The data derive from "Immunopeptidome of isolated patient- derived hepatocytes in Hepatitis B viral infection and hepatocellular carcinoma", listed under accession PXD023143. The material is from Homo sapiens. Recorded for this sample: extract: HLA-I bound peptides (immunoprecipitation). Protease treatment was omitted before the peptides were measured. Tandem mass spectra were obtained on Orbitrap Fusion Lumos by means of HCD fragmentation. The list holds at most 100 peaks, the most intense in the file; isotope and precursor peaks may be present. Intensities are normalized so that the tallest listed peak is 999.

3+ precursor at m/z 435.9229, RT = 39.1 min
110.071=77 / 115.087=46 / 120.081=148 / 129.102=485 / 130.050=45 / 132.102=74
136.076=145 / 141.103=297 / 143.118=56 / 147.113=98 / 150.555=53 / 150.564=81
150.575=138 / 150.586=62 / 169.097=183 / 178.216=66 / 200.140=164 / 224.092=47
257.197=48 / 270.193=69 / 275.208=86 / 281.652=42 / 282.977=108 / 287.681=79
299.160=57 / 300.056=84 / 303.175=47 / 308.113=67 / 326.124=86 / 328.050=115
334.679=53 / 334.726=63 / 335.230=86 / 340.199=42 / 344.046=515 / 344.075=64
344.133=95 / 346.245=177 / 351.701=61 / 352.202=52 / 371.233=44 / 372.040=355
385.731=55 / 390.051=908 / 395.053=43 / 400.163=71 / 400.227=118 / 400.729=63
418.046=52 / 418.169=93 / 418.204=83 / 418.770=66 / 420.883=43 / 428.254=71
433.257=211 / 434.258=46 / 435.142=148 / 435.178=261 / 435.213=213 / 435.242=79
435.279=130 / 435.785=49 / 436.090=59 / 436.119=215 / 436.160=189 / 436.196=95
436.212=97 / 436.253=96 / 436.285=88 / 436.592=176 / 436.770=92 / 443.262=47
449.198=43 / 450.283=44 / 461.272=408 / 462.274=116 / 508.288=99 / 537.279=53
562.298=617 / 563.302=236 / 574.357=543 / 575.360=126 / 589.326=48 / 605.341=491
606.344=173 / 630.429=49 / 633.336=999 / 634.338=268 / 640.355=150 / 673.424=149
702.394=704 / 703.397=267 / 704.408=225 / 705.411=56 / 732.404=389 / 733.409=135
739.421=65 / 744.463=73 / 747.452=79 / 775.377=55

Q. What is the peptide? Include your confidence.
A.
1. RLYEAVIDAKK | almost certain, 99%

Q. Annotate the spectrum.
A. 129.102 (y1-H2O) | 136.076 (immonium Y) | 147.113 (y1) | 257.197 (y2-H2O) | 270.193 (b2) | 275.208 (y2) | 281.652 (b4 2+) | 287.681 (y5 2+) | 346.245 (y3) | 428.254 (y8-H2O 2+) | 433.257 (b3) | 434.258 (b3 iso1) | 443.262 (y4-H2O) | 461.272 (y4) | 462.274 (y4 iso1) | 562.298 (b4) | 563.302 (b4 iso1) | 574.357 (y5) | 575.360 (y5 iso1) | 605.341 (a5) | 606.344 (a5 iso1) | 633.336 (b5) | 634.338 (b5 iso1) | 673.424 (y6) | 704.408 (a6) | 705.411 (a6 iso1) | 732.404 (b6) | 733.409 (b6 iso1) | 744.463 (y7)

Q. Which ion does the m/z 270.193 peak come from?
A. m/z 270.193 is labelled b2, which refers to the first 2 residues (RL), charge 1+.

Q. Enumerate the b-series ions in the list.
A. b2, b3, b4, b5 and b6.